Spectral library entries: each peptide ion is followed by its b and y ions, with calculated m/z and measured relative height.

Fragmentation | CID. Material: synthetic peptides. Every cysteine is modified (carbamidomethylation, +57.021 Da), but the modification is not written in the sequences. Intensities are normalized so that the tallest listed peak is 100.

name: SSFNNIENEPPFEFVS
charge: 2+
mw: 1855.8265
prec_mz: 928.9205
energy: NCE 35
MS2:
  (322.140 1) = b3
  (352.187 2) = y3
  (436.183 1) = b4
  (481.229 1) = y4
  (550.226 2) = b5
  (628.298 2) = y5
  (663.310 15) = b6
  (725.350 2) = y6
  (792.352 5) = b7
  (822.403 100) = y7
  (906.395 4) = b8
  (951.446 4) = y8
  (1035.438 73) = b9
  (1065.489 7) = y9
  (1132.491 1) = b10
  (1194.531 24) = y10
  (1229.543 1) = b11
  (1307.615 2) = y11
  (1376.612 3) = b12
  (1421.658 1) = y12
  (1505.654 7) = b13
  (1535.701 1) = y13
  (1652.723 2) = b14
$$$$

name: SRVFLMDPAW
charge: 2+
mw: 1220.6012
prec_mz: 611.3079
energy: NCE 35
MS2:
  (205.097 21) = y1
  (244.140 3) = b2
  (276.134 7) = y2
  (302.184 1) = b5++
  (343.209 3) = b3
  (367.705 1) = b6++
  (373.187 48) = y3
  (425.218 3) = b7++
  (473.744 4) = b8++
  (488.214 80) = y4
  (490.277 15) = b4
  (509.263 11) = b9++
  (603.361 51) = b5
  (619.254 4) = y5
  (732.339 11) = y6
  (734.402 100) = b6
  (849.429 65) = b7
  (879.407 4) = y7
  (946.482 4) = b8
  (978.475 4) = y8
  (1017.519 78) = b9
$$$$

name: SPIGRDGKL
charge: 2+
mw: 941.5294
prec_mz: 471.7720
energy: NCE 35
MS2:
  (185.092 11) = b2
  (260.197 3) = y2
  (298.176 9) = b3
  (313.666 1) = b6++
  (317.218 26) = y3
  (323.188 3) = y6++
  (342.177 4) = b7++
  (355.198 3) = b4
  (379.730 28) = y7++
  (406.225 100) = b8++
  (428.256 46) = y8++
  (432.245 8) = y4
  (511.299 3) = b5
  (588.346 2) = y5
  (626.326 41) = b6
  (645.368 50) = y6
  (683.347 11) = b7
  (758.452 21) = y7
  (811.442 6) = b8
  (855.505 1) = y8
$$$$

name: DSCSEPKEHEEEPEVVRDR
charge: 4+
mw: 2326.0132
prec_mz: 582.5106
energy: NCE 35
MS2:
  (175.119 4) = y1
  (203.066 2) = b2
  (258.480 1) = y6+++
  (273.161 1) = y4++
  (290.146 1) = y2
  (290.831 1) = y7+++
  (322.696 11) = y5++
  (333.845 1) = y8+++
  (357.478 1) = b9+++
  (363.097 3) = b3
  (376.860 1) = y9+++
  (387.217 1) = y6++
  (400.493 1) = b10+++
  (435.743 21) = y7++
  (443.507 1) = b11+++
  (446.247 1) = y3
  (450.129 1) = b4
  (465.560 10) = y11+++
  (486.521 1) = b12+++
  (500.265 4) = y8++
  (508.574 2) = y12+++
  (518.872 1) = b13+++
  (535.714 4) = b9++
  (545.315 3) = y4
  (551.273 9) = y13+++
  (561.886 2) = b14+++
  (564.786 12) = y9++
  (583.624 1) = y14+++
  (594.909 1) = b15+++
  (600.235 2) = b10++
  (629.307 12) = y10++
  (644.384 2) = y5
  (655.648 100) = y16+++
  (664.757 2) = b11++
  (676.224 1) = b6
  (679.965 2) = b17+++
  (697.837 9) = y11++
  (708.992 46) = y17+++
  (718.308 8) = b18+++
  (729.278 6) = b12++
  (738.003 1) = y18+++
  (762.358 11) = y12++
  (777.804 1) = b13++
  (804.319 1) = b7
  (826.405 2) = y13++
  (842.326 5) = b14++
  (870.479 1) = y7
  (874.932 7) = y14++
  (891.860 1) = b15++
  (933.362 1) = b8
  (939.453 1) = y15++
  (941.394 1) = b16++
  (982.969 1) = y16++
  (999.522 1) = y8
  (1019.445 1) = b17++
  (1070.421 1) = b9
  (1106.500 1) = y18++
  (1128.564 1) = y9
  (1199.463 1) = b10
  (1257.607 1) = y10
  (1328.506 1) = b11
  (1457.549 1) = b12
$$$$

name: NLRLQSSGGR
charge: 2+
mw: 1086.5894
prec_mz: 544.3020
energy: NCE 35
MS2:
  (175.119 10) = y1
  (228.134 15) = b2
  (232.117 2) = y5++
  (232.140 2) = y2
  (289.162 9) = y3
  (296.146 2) = y6++
  (313.193 1) = b5++
  (352.688 3) = y7++
  (376.194 14) = y4
  (384.235 24) = b3
  (400.225 5) = b7++
  (430.738 33) = y8++
  (457.246 7) = b9++
  (463.226 39) = y5
  (487.281 31) = y9++
  (497.319 14) = b4
  (591.284 35) = y6
  (625.378 35) = b5
  (704.369 100) = y7
  (712.410 13) = b6
  (799.442 17) = b7
  (856.464 12) = b8
  (860.470 10) = y8
  (913.485 29) = b9
  (973.554 1) = y9
$$$$

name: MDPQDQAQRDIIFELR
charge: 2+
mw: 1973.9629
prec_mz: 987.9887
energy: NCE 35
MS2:
  (288.203 1) = y2
  (344.127 1) = b3
  (417.246 1) = y3
  (472.186 1) = b4
  (564.314 1) = y4
  (587.213 1) = b5
  (593.251 1) = b10++
  (595.338 1) = y9++
  (677.398 1) = y5
  (694.886 10) = y11++
  (706.335 1) = b12++
  (715.272 1) = b6
  (752.399 1) = y12++
  (786.309 1) = b7
  (790.482 3) = y6
  (816.429 1) = y13++
  (844.391 1) = b14++
  (864.955 100) = y14++
  (900.933 1) = b15++
  (905.509 1) = y7
  (914.367 1) = b8
  (922.469 1) = y15++
  (1061.610 1) = y8
  (1070.468 1) = b9
  (1185.495 1) = b10
  (1189.669 1) = y9
  (1260.706 1) = y10
  (1298.579 1) = b11
  (1388.765 1) = y11
  (1411.663 1) = b12
  (1503.791 1) = y12
  (1558.732 1) = b13
  (1631.850 1) = y13
  (1687.774 1) = b14
  (1800.859 1) = b15
$$$$

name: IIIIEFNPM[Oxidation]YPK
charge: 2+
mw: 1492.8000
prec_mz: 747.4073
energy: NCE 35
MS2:
  (227.175 12) = b2
  (244.166 16) = y2
  (340.259 26) = b3
  (407.229 14) = y3
  (453.344 13) = b4
  (521.239 1) = y8++
  (554.264 9) = y4
  (577.781 6) = y9++
  (582.386 27) = b5
  (634.323 64) = y10++
  (651.317 100) = y5
  (690.865 2) = y11++
  (729.455 36) = b6
  (765.360 65) = y6
  (843.497 42) = b7
  (912.428 90) = y7
  (940.550 2) = b8
  (1041.471 84) = y8
  (1087.586 13) = b9
  (1154.555 54) = y9
  (1250.649 43) = b10
  (1267.639 30) = y10
  (1347.702 1) = b11
  (1380.723 1) = y11
$$$$

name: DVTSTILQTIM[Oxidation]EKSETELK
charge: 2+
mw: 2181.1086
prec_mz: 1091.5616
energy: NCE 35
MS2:
  (316.150 4) = b3
  (389.239 7) = y3
  (403.182 5) = b4
  (490.287 37) = y4
  (504.230 10) = b5
  (612.313 2) = y10++
  (617.314 19) = b6
  (619.330 17) = y5
  (706.362 71) = y6
  (726.866 9) = y12++
  (730.398 37) = b7
  (782.400 8) = b14++
  (783.408 23) = y13++
  (834.457 64) = y7
  (839.950 33) = y14++
  (846.922 17) = b15++
  (858.457 25) = b8
  (890.474 36) = y15++
  (897.445 8) = b16++
  (933.990 30) = y16++
  (959.504 27) = b9
  (961.967 26) = b17++
  (963.499 78) = y8
  (984.514 71) = y17++
  (1018.509 37) = b18++
  (1034.048 99) = y18++
  (1072.589 26) = b10
  (1110.535 54) = y9
  (1219.624 8) = b11
  (1223.619 51) = y10
  (1324.667 100) = y11
  (1348.667 12) = b12
  (1452.725 63) = y12
  (1476.761 9) = b13
  (1563.793 11) = b14
  (1565.809 88) = y13
  (1678.893 18) = y14
  (1692.836 22) = b15
  (1779.941 3) = y15
  (1793.884 8) = b16
  (1866.973 2) = y16
  (1922.926 20) = b17
  (1968.021 1) = y17
$$$$

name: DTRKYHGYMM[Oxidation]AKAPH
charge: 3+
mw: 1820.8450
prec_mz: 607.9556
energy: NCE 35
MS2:
  (187.095 3) = b3++
  (217.082 2) = b2
  (251.143 2) = b4++
  (253.130 33) = y2
  (262.153 2) = y5++
  (324.167 12) = y3
  (373.183 4) = b3
  (401.191 24) = y7++
  (401.204 24) = b6++
  (429.714 10) = b7++
  (452.262 15) = y4
  (482.723 12) = y8++
  (501.278 17) = b4
  (511.233 71) = y9++
  (511.246 71) = b8++
  (523.299 26) = y5
  (576.766 100) = b9++
  (579.763 47) = y10++
  (650.284 15) = b10++
  (664.341 4) = b5
  (670.334 12) = y6
  (685.803 14) = b11++
  (725.342 16) = y12++
  (749.850 50) = b12++
  (785.369 85) = b13++
  (801.375 51) = y7
  (801.400 51) = b6
  (803.393 14) = y13++
  (833.895 45) = b14++
  (853.916 2) = y14++
  (858.422 9) = b7
  (964.438 4) = y8
  (1021.459 12) = y9
  (1021.485 12) = b8
  (1152.526 2) = b9
  (1299.561 1) = b10
  (1370.598 1) = b11
$$$$

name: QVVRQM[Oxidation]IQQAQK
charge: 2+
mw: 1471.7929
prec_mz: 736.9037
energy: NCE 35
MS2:
  (275.171 12) = y2
  (327.203 3) = b3
  (346.208 9) = y3
  (474.267 10) = y4
  (483.304 19) = b4
  (500.274 5) = b8++
  (564.303 4) = b9++
  (573.806 21) = y9++
  (599.822 24) = b10++
  (602.326 24) = y5
  (611.362 8) = b5
  (623.340 17) = y10++
  (663.851 30) = b11++
  (715.410 100) = y6
  (758.398 12) = b6
  (862.445 5) = y7
  (871.482 19) = b7
  (990.504 7) = y8
  (999.540 36) = b8
  (1127.599 17) = b9
  (1146.605 3) = y9
  (1198.636 33) = b10
  (1245.673 3) = y10
  (1326.695 20) = b11
  (1344.742 5) = y11
$$$$

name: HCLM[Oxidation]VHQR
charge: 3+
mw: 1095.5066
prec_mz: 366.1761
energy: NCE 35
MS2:
  (175.119 47) = y1
  (206.094 2) = b3++
  (220.622 23) = y3++
  (270.156 12) = y4++
  (298.097 33) = b2
  (303.178 51) = y2
  (343.674 26) = y5++
  (397.675 16) = b6++
  (400.216 41) = y6++
  (411.181 26) = b3
  (440.236 99) = y3
  (480.231 100) = y7++
  (539.305 19) = y4
  (558.216 18) = b4
  (657.285 12) = b5
  (686.340 4) = y5
  (794.344 2) = b6
$$$$

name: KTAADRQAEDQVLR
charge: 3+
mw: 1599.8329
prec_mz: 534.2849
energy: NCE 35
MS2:
  (144.605 1) = y2++
  (151.097 1) = b3++
  (175.119 4) = y1
  (194.139 1) = y3++
  (230.150 2) = b2
  (244.129 1) = b5++
  (258.169 1) = y4++
  (288.203 3) = y2
  (301.187 1) = b3
  (315.682 1) = y5++
  (322.180 2) = b6++
  (372.224 1) = b4
  (380.203 1) = y6++
  (386.209 1) = b7++
  (387.271 2) = y3
  (415.722 1) = y7++
  (421.728 1) = b8++
  (479.751 1) = y8++
  (486.249 4) = b9++
  (487.251 5) = b5
  (515.330 30) = y4
  (543.762 10) = b10++
  (557.802 1) = y9++
  (607.792 6) = b11++
  (615.315 4) = y10++
  (630.357 8) = y5
  (643.352 2) = b6
  (650.834 13) = y11++
  (657.326 4) = b12++
  (686.352 100) = y12++
  (713.868 6) = b13++
  (759.400 3) = y6
  (771.411 1) = b7
  (830.437 2) = y7
  (842.448 1) = b8
  (958.495 9) = y8
  (971.490 1) = b9
  (1086.517 1) = b10
  (1114.596 1) = y9
  (1214.576 1) = b11
  (1300.660 1) = y11
  (1313.644 1) = b12
  (1426.729 1) = b13
$$$$

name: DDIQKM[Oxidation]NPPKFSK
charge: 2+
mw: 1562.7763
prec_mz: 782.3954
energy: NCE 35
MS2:
  (234.145 2) = y2
  (344.145 6) = b3
  (352.211 1) = y6++
  (381.213 16) = y3
  (472.204 5) = b4
  (482.750 2) = y8++
  (509.308 1) = y4
  (528.245 1) = b9++
  (546.797 5) = y9++
  (592.292 2) = b10++
  (600.299 4) = b5
  (606.361 9) = y5
  (610.826 6) = y10++
  (665.827 11) = b11++
  (667.368 100) = y11++
  (703.414 68) = y6
  (709.343 17) = b12++
  (724.882 32) = y12++
  (747.334 10) = b6
  (817.457 19) = y7
  (861.377 27) = b7
  (958.430 5) = b8
  (964.492 24) = y8
  (1055.483 1) = b9
  (1092.587 19) = y9
  (1183.578 12) = b10
  (1220.646 4) = y10
  (1330.646 2) = b11
  (1417.678 1) = b12
$$$$

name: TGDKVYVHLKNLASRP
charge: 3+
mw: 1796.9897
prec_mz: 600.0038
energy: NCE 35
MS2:
  (251.137 1) = b5++
  (272.166 3) = y5++
  (272.172 3) = y2
  (274.103 5) = b3
  (329.188 5) = y6++
  (359.204 8) = y3
  (382.203 2) = b7++
  (393.235 7) = y7++
  (402.198 6) = b4
  (430.241 44) = y4
  (449.777 6) = y8++
  (450.732 42) = b8++
  (501.267 12) = b5
  (507.274 100) = b9++
  (518.307 19) = y9++
  (543.325 40) = y5
  (567.841 41) = y10++
  (571.322 73) = b10++
  (628.343 7) = b11++
  (649.372 33) = y11++
  (657.368 57) = y6
  (664.330 8) = b6
  (684.885 28) = b12++
  (698.907 57) = y12++
  (720.404 3) = b13++
  (762.954 31) = y13++
  (763.398 31) = b7
  (763.920 19) = b14++
  (785.463 36) = y7
  (820.468 13) = y14++
  (841.970 32) = b15++
  (848.978 4) = y15++
  (898.547 13) = y8
  (900.457 15) = b8
  (1013.541 10) = b9
  (1035.606 2) = y9
  (1141.636 1) = b10
$$$$